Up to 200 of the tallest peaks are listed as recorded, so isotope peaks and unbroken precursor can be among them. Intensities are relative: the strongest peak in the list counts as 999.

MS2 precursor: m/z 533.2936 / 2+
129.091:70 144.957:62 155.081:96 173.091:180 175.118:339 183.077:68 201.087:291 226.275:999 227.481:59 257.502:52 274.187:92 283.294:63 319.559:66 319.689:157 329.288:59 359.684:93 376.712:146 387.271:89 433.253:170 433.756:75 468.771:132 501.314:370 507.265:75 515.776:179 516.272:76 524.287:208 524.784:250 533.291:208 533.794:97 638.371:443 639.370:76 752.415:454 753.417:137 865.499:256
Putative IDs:
#1 EALNHNIVR	almost certain
Mods: none; Precursor mass error: -0.0 ppm; Share of listed intensity explained: 69%; Cleavages seen: 8 of 8; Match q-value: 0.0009; Precursor neutral mass: 1064.573 Da; Order taken from the database: none
Peak identities: 175.12 (y1+), 274.19 (y2+), 387.27 (y3+), 501.31 (y4+), 638.37 (y5+), 319.69 (y5++), 752.42 (y6+), 376.71 (y6++), 865.50 (y7+), 433.25 (y7++), 468.77 (y8++), 201.09 (b2+), 183.08 (b2-H2O+), 173.09 (a2+), 524.29 (p-H2O++), 524.78 (p-NH3++), 533.29 (p++), 433.76 (y7++ M+1), 533.79 (p++ M+1), 639.37 (y5+ M+1), 753.42 (y6+ M+1)

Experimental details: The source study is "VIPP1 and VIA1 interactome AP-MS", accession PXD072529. The study's record names Synechocystis sp. PCC 6803 and Chlamydomonas reinhardtii. Experimental condition: extract: co-immunoprecipitation eluate, in-gel trypsin digest. The digest was prepared with trypsin. These are HCD spectra.